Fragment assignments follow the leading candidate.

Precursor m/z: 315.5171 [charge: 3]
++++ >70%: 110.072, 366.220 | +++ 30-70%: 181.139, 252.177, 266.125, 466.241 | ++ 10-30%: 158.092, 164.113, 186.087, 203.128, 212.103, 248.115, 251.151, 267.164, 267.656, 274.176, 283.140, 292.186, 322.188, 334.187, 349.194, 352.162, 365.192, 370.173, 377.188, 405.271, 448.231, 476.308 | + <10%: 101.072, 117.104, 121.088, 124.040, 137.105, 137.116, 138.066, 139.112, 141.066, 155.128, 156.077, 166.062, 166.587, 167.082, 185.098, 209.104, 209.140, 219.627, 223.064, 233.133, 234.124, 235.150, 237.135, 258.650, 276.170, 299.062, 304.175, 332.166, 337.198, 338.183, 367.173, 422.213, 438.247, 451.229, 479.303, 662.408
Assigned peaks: 366.220 [y(3)], 110.072 [imm H], 181.139 [y(1)], 266.125 [b(3)], 252.177 [y(2)], 466.241 [b(5)], 349.194 [y(3)-NH3], 448.231 [b(5)-H2O], 365.192 [b(4)], 186.087 [int(NA)], 158.092 [int(NA-CO)], 164.113 [y(1)-NH3], 248.115 [b(3)-H2O], 237.135 [int(HV)], 337.198 [a(4)], 235.150 [y(2)-NH3], 479.303 [y(4)], 101.072 [a(2)], 438.247 [a(5)], 209.104 [int(AH)], 338.183 [b(7)-H2O++], 209.140 [int(HV-CO)]
Best match: GAHVTINAR(+6) (confident)
Elemental formula: C33[13C]6H67N15O12
Calculated mass: 943.5295 Da
Explained intensity: 53%
Bond coverage: 6 of 8
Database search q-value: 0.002
Protein's organism: Homo sapiens
Measured neutral mass: 943.529 Da
Order not shown by the fragments: G1-H3

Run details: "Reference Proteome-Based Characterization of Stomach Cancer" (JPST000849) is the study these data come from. organism=Homo sapiens. Sample conditions: strain: SNU-1; material: cells; health: stomach cancer; fraction: fraction 7. Cleaved with trypsin. Measured on Q Exactive (HCD).